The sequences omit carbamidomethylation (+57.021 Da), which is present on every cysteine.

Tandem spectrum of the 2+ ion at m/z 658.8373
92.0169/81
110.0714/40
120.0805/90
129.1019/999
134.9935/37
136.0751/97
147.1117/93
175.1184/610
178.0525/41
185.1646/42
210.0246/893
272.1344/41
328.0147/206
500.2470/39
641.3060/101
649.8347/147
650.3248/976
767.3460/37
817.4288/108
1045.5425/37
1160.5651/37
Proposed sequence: RDVEAWISQGR [strong, 90%]
Modifications: none
Monoisotopic mass: 1315.6633 Da
Explained intensity: 42%
Backbone bonds with an ion: 4 of 10
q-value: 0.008
Protein's organism: Pseudomonas putida
Stretches of unproven order: V3-E4, A5-G10
Fragment ions: {"175.12": "y1", "272.13": "b2", "500.25": "b4", "649.83": "p-H2O++", "650.32": "p-NH3++", "817.43": "y7", "1045.54": "y9", "1160.57": "y10"}

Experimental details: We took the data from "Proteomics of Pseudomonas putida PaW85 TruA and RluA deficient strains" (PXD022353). The material is from Pseudomonas putida KT2440. Experimental condition: strain: PaW85 (KT2440 isogenic); material: whole cells; genotype: rluA deletion; medium: M9 glucose + casamino acids; time: mid-log phase. The digesting enzyme was trypsin. Mass spectrometer: LTQ Orbitrap XL.